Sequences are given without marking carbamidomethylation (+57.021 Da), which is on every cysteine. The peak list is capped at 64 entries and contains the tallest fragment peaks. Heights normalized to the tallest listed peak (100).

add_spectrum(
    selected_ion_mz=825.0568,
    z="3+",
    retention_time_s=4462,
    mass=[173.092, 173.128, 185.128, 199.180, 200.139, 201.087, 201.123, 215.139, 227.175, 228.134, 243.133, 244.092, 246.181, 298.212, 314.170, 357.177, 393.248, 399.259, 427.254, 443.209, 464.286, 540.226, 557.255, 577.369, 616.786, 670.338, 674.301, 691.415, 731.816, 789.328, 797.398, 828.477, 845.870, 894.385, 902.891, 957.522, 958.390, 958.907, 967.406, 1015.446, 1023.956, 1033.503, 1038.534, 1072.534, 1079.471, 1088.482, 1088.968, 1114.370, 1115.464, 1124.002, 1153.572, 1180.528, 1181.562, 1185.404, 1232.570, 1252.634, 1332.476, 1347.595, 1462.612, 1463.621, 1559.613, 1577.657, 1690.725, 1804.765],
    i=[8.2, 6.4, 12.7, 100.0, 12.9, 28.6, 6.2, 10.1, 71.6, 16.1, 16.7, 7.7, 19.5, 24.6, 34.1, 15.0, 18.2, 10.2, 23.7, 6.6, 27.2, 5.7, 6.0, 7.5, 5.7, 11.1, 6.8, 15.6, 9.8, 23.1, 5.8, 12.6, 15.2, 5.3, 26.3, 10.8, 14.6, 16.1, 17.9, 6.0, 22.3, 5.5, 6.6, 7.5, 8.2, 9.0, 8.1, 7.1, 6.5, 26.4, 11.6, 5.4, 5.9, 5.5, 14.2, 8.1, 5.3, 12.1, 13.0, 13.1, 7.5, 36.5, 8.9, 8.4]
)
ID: ILAELENIDDDCDEHNIAFVK (confidence 0.99)
Formula: C106H165N27O39S
Matched intensity: 87%
Bond coverage: 19 of 20
From protein: Thioredoxin domain-containing protein (100118209, A0A7M7H2L4)
Residues: 551-571
Taxon: Nasonia vitripennis
Neutral mass: 2472.149 Da
Residues whose order the peaks leave open: V20-K21
Annotated peaks: 173.092 = int. AE-CO | 185.128 = int. LA | 199.180 = a2+ | 200.139 = int. NI-CO | 201.087 = int. AE | 215.139 = int. EL-CO | 227.175 = b2+ | 228.134 = int. NI | 243.133 = int. EL | 244.092 = int. EN | 246.181 = y2+ | 298.212 = b3+ | 314.170 = int. LAE | 357.177 = int. LEN | 393.248 = y3+ | 399.259 = a4+ | 427.254 = b4+ | 443.209 = int. AELE | 464.286 = y4+ | 577.369 = y5+ | 616.786 = y10++ | 674.301 = y11++ | 691.415 = y6+ | 731.816 = y12++ | 789.328 = y13++ | 828.477 = y7+ | 845.870 = y14++ | 894.385 = y15-NH3++ | 902.891 = y15++ | 957.522 = y8+ | 958.907 = y16-NH3++ | 967.406 = y16++ | 1015.446 = y17-NH3++ | 1023.956 = y17++ | 1072.534 = y9+ | 1079.471 = y18-H2O++ | 1088.482 = y18++ | 1115.464 = y19-NH3++ | 1124.002 = y19++ | 1180.528 = y20++ | 1232.570 = y10+ | 1347.595 = y11+ | 1462.612 = y12+ | 1463.621 = y12+ M+1 | 1577.657 = y13+ | 1690.725 = y14+ | 1804.765 = y15+

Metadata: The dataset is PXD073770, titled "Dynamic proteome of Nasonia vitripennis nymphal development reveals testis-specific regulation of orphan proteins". The specimen is from Nasonia vitripennis. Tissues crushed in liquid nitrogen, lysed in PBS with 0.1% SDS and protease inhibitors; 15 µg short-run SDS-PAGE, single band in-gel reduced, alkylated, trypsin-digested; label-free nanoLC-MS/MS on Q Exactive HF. Digestion of the proteins employed trypsin. Acquisition instrument: Q Exactive HF.